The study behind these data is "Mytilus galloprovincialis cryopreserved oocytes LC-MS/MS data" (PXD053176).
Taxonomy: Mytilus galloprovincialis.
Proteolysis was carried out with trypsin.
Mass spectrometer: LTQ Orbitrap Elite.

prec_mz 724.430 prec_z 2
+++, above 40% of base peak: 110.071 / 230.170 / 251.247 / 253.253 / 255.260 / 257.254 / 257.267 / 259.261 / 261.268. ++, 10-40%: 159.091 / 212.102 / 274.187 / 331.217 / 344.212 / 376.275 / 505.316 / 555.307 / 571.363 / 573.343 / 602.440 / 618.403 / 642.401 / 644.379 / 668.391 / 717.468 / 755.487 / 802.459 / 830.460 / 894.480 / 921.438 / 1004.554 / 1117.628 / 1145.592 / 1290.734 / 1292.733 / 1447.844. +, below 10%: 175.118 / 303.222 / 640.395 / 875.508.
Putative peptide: [TMT6plex]-TLEAWLEK[TMT6plex]
Match probability: 0.99
Also possible: nothing close
Calculated mass: 1446.8488 Da | Matched intensity: 29% | Taxon: Mytilus galloprovincialis
Peak labels:
ion	m/z
Imm-W	159.091
intact tag	230.170
a1	303.222
b1	331.217
y1	376.275
y2	505.316
b3	573.343
y3	618.403
b4	644.379
a5	802.459
b5	830.460
y5	875.508
y6	1004.554
y7	1117.628
p	1447.844